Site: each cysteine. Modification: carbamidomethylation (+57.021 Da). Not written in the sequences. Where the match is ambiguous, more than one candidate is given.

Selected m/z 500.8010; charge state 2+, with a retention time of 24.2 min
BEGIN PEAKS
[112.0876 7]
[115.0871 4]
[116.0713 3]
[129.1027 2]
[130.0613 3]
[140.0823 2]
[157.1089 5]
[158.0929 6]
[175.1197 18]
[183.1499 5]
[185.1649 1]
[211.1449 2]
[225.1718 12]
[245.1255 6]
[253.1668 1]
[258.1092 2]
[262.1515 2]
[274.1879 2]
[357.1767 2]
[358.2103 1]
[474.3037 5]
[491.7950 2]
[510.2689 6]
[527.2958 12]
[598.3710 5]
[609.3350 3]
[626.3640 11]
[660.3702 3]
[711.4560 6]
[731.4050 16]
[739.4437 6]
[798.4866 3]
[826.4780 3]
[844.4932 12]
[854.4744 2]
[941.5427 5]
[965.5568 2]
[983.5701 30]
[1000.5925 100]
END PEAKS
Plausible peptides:
* RIAGEVLSR, probability 99%
Modified residues: none
Explained intensity: 77%
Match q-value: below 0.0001
Source protein: Nucleoside diphosphate kinase (ndk, A0AA87NRM1)
Residues whose order the peaks leave open: G4-E5
Peak labels: {"y1": 175.12, "y2": 262.15, "y4": 474.30, "y6": 660.37, "y7": 731.41, "y8": 844.49, "b5": 527.30, "b6": 626.36, "b7": 739.44, "b8": 826.48, "y1-18": 157.11, "y1-17": 158.09, "y2-17": 245.13, "y3-17": 358.21, "b2-17": 253.17, "b5-17": 510.27, "b6-17": 609.34, "a6": 598.37, "a7": 711.46, "a8": 798.49, "parent-18^2": 491.80, "parent": 1000.59, "int(AGE)": 258.11, "int(AGEV)": 357.18, "R-17 immonium": 112.09}

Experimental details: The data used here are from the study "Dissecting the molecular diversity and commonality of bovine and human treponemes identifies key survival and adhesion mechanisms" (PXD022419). Conditions of this sample: material: cell pellet. The proteins had been digested by trypsin. Analysis was carried out on Q Exactive.